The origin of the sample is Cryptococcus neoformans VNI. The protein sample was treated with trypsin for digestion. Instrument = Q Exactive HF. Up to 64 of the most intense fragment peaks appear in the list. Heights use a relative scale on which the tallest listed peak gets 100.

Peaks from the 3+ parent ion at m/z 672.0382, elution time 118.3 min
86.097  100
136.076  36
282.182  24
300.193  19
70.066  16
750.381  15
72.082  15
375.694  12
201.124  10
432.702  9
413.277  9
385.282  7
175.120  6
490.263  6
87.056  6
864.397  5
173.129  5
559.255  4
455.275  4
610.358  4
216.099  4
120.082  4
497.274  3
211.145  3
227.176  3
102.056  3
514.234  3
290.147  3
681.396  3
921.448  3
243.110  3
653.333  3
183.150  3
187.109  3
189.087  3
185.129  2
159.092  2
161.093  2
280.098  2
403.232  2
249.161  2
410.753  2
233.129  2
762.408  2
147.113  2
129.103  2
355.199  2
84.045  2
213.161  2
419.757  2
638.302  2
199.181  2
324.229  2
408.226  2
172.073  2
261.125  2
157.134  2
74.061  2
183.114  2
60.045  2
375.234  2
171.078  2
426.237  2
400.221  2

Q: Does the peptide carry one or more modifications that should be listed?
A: The answer is no.

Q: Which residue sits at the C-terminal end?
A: Arginine (R)

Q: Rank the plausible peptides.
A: ISVLPLGSAALAGNPYSLDR
Conf.: confident

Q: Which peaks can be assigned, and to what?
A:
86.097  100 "Imm-L/I"
136.076  36 "Imm-Y"
282.182  24 "b3-H2O"
300.193  19 "b3"
70.066  16 "Imm-P"
750.381  15 "y6"
72.082  15 "Imm-V"
375.694  12 "y6^2"
201.124  10 "b2"
432.702  9 "?"
413.277  9 "b4"
385.282  7 "a4"
175.120  6 "y1"
490.263  6 "y4"
87.056  6 "Imm-N"
864.397  5 "?"
173.129  5 "a2"
559.255  4 "?"
455.275  4 "?"
610.358  4 "?"
216.099  4 "GSA internal"
120.082  4 "?"
497.274  3 "PLGSAA internal"
211.145  3 "LP internal"
227.176  3 "?"
102.056  3 "?"
514.234  3 "?"
290.147  3 "y2"
681.396  3 "?"
921.448  3 "y8"
243.110  3 "AGN internal"
653.333  3 "y5"
183.150  3 "LP-CO internal"
187.109  3 "SV internal"
189.087  3 "?"
185.129  2 "AL internal"
159.092  2 "?"
161.093  2 "?"
280.098  2 "?"
403.232  2 "y3"
249.161  2 "?"
410.753  2 "?"
233.129  2 "PY-CO internal"
762.408  2 "?"
147.113  2 "?"
129.103  2 "?"
355.199  2 "PLGS internal"
84.045  2 "?"
213.161  2 "VL internal"
419.757  2 "?"
638.302  2 "?"
199.181  2 "?"
324.229  2 "LPL internal"
408.226  2 "?"
172.073  2 "GN internal"
261.125  2 "PY internal"
157.134  2 "AL-CO internal"
74.061  2 "?"
183.114  2 "b2-H2O"
60.045  2 "Imm-S"
375.234  2 "?"
171.078  2 "?"
426.237  2 "PLGSA internal"
400.221  2 "?"

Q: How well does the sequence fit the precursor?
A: Taking 672.0371 as the calculated m/z, the error equals +1.6 ppm.

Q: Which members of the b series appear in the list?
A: b2, b3 and b4.

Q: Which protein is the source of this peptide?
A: Argininosuccinate lyase (CNAG_02825, J9VHI3), residues 199 to 218.

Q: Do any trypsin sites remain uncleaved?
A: None.